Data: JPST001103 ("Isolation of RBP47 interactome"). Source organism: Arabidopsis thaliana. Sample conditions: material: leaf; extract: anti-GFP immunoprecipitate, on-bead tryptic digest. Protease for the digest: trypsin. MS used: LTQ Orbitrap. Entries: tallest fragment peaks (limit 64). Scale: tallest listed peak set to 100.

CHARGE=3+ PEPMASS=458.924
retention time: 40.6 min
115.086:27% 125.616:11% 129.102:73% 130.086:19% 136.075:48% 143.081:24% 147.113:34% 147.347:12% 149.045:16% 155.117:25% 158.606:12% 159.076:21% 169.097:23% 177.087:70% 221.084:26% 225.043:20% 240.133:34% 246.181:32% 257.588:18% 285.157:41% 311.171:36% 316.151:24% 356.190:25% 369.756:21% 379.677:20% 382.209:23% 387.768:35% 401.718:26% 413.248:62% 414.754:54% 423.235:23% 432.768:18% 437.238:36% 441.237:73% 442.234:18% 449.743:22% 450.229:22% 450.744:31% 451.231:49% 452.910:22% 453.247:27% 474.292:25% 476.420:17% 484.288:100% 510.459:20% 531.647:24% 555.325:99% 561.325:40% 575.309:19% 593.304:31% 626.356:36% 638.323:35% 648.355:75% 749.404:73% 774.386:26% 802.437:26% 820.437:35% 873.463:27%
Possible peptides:
1. KAAAAAAATSSVEVK (prob. 0.99)
Mods: none | Chemical formula: C58H103N17O21 | Theoretical neutral mass: 1373.7514 Da | Intensity explained: 50% | Bond coverage: 9 of 14 | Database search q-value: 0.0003 | Measured neutral mass: 1373.750 Da | Residues whose order the peaks leave open: K1-A5, V12-E13
Peak labels:
484.288,b6+
555.325,b7+
648.355,y6+
129.102,y1-H2O+
749.404,y7+
413.248,b5+
285.157,int(AAAA)
561.325,y5+
626.356,b8+
437.238,y9-H2O++
820.437,y8+
147.113,y1+
246.181,y2+
873.463,y9-H2O+
115.086,int(AA-CO)
453.247,p-NH3+++
802.437,y8-H2O+
401.718,y8-H2O++
474.292,y4+
143.081,int(AA)
316.151,int(SVE)
130.086,y1-NH3+
442.234,b11-H2O++